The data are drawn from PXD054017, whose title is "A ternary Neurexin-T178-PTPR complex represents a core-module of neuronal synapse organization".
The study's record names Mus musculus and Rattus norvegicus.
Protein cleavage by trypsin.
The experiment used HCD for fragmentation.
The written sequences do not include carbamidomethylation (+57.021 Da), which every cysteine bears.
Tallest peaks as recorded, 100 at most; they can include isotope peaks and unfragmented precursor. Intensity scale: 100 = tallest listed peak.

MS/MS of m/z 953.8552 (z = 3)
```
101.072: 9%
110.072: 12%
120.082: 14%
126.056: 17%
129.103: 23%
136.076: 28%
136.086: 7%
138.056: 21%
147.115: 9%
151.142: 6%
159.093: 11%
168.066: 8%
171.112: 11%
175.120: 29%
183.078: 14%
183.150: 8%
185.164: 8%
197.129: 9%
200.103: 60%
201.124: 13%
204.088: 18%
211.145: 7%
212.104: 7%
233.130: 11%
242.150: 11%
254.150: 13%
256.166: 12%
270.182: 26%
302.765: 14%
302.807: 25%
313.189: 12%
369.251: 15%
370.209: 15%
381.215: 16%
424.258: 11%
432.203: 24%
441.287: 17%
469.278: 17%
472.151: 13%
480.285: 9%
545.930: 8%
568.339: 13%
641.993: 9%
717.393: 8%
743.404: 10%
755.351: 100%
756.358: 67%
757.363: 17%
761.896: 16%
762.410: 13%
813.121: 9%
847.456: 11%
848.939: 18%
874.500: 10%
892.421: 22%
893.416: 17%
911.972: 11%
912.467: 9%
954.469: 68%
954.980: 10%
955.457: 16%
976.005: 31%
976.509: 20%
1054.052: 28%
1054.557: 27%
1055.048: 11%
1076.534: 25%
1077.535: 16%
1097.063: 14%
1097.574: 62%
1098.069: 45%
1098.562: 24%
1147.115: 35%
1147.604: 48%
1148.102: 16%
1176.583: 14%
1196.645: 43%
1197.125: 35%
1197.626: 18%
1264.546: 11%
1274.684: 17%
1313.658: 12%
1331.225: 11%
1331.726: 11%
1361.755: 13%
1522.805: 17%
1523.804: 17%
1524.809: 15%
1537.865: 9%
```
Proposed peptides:
1. AQLGVVVSGVGAEGLPLHVALHPPEPCR | probable, 90%
Theoretical neutral mass: 2858.5225 Da | Precursor mass error: +7.4 ppm | Intensity explained: 35% | Bond coverage: 12 of 27 | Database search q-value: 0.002 | Residues whose order the peaks leave open: A1-Q2, S8-L15, P16-V19, A20-L21, P23-E25, P26-C27
Fragment assignments: 175.120: y(1) +R, 432.203: y(3) +PC, 755.351: y(6) +PPE, 892.421: y(7) +H, 1076.534: y(9) +AL, 1522.805: y(13), 761.896: y(13)^2, 1097.063: y(21)^2, 200.103: b(2) +AQ, 313.189: b(3) +L, 370.209: b(4) +G, 469.278: b(5) +V, 568.339: b(6) +V, 183.078: b(2)-17, 256.166: int. GVV, 270.182: int. LGV, 369.251: int. LGVV, 101.072: imm. Q, 110.072: imm. H, 756.358: y(6) M+1, 757.363: y(6) M+2, 893.416: y(7) M+1, 1077.535: y(9) M+1, 1523.804: y(13) M+1, 1524.809: y(13) M+2